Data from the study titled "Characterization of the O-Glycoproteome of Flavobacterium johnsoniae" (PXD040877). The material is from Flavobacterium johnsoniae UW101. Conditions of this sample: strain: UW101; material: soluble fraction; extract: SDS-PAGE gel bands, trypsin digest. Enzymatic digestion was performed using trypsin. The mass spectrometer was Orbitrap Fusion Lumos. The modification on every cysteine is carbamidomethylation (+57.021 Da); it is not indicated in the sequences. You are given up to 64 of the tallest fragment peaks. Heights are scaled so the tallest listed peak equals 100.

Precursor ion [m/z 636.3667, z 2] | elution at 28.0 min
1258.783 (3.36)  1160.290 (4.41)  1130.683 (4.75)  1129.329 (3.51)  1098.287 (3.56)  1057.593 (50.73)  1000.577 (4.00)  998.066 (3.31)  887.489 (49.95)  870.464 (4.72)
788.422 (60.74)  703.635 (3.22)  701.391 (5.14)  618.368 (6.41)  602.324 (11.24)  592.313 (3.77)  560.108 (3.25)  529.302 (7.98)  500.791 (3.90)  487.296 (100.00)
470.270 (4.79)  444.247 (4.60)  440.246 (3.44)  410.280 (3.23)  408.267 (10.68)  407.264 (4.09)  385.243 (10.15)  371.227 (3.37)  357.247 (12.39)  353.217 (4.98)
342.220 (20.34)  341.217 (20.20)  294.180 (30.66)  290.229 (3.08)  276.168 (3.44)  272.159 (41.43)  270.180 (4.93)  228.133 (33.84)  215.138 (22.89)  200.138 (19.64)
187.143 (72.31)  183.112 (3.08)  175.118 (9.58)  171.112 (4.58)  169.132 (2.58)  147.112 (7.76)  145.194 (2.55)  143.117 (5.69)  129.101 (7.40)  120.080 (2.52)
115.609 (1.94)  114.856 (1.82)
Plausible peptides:
#1 TIGLVSVDPSKR (very strong, 99%)
Precursor mass error: -4.4 ppm | Backbone bonds with an ion: 8 of 11 | Source protein: Fused isobutyryl-CoA mutase (icmF, A5FHG1) | Taxon: Flavobacterium johnsoniae | Residues whose order the peaks leave open: T1-I2, P9-K11
Peak assignments: 143.117 -> int(IG-CO) | 171.112 -> int(IG) | 175.118 -> y1 | 187.143 -> a2 | 215.138 -> b2 | 270.180 -> int(GLV) | 272.159 -> b3 | 357.247 -> a4 | 385.243 -> b4 | 444.247 -> y8^2 | 470.270 -> y4-NH3 | 487.296 -> y4 | 500.791 -> y9^2 | 529.302 -> y10^2 | 602.324 -> y5 | 701.391 -> y6 | 788.422 -> y7 | 870.464 -> y8-NH3 | 887.489 -> y8 | 1000.577 -> y9 | 1057.593 -> y10